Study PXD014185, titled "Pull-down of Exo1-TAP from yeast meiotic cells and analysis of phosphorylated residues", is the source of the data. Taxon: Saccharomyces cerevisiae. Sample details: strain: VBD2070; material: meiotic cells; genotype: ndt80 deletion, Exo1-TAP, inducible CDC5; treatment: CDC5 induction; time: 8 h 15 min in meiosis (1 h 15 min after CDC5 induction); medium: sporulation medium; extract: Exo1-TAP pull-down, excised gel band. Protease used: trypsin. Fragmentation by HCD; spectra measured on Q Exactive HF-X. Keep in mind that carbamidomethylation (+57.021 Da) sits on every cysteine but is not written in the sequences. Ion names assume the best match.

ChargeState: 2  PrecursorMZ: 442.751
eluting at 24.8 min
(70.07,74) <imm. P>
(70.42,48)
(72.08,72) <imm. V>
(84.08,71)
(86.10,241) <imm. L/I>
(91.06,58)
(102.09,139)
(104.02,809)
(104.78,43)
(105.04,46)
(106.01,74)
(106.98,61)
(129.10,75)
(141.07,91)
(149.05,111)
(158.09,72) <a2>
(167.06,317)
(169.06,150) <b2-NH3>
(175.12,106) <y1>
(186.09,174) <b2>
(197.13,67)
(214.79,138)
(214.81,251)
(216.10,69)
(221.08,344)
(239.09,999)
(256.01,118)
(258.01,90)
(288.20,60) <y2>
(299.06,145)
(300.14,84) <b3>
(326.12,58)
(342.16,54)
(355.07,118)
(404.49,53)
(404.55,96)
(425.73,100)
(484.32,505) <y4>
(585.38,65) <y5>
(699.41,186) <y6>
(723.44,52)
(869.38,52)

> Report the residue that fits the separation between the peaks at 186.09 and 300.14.
Here the gap is 114.05, a match for asparagine (N) with its residue mass of 114.04.

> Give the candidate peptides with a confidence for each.
ANNTPVIR 0.98